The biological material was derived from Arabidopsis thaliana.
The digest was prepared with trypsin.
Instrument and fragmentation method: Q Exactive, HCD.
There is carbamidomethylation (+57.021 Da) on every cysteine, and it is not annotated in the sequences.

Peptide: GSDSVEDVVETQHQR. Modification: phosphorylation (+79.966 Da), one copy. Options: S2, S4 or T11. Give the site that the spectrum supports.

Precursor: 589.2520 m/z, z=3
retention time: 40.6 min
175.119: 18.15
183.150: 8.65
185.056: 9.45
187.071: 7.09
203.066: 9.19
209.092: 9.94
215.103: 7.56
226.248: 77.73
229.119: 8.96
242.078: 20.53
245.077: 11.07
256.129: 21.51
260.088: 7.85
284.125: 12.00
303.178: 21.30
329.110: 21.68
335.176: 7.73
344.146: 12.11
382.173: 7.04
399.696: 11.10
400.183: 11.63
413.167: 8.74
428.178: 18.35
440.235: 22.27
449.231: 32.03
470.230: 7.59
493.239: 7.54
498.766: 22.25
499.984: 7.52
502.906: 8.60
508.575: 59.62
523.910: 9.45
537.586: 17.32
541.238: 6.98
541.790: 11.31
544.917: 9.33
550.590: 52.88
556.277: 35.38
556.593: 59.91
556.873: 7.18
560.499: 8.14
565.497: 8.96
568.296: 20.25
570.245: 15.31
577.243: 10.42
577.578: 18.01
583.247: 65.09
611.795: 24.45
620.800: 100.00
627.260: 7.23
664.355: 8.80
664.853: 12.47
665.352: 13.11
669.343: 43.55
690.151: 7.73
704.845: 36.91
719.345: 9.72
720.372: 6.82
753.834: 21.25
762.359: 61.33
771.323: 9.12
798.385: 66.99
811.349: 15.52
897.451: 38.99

The modification must be on S4, not on S2, to fit b3+ at 260.088, y12++ at 753.834 and y13++ at 811.349. The modification must be on S4, not on T11, to fit y10++ at 620.800, y5+ at 669.343 and y6+ at 798.385. The answer is S4, corresponding to GSDS[Phospho]VEDVVETQHQR.

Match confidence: confident
Peak annotations: 175.119: y1+, 303.178: y2+, 440.235: y3+, 568.296: y4+, 669.343: y5+, 335.176: y5++, 798.385: y6+, 399.696: y6++, 897.451: y7+, 449.231: y7++, 498.766: y8++, 556.277: y9++, 620.800: y10++, 753.834: y12++, 811.349: y13++, 541.238: y13+++, 570.245: y14+++, 260.088: b3+, 611.795: y10-H2O++, 704.845: y12-H3PO4++, 762.359: y13-H3PO4++, 242.078: b3-H2O+, 329.110: b4-H3PO4+, 428.178: b5-H3PO4+, 771.323: b8-H3PO4+, 556.593: p-H3PO4+++, 583.247: p-H2O+++, 185.056: int. SD-H2O, 203.066: int. SD, 215.103: int. DV, 229.119: int. VE, 245.077: int. ED, 344.146: int. VED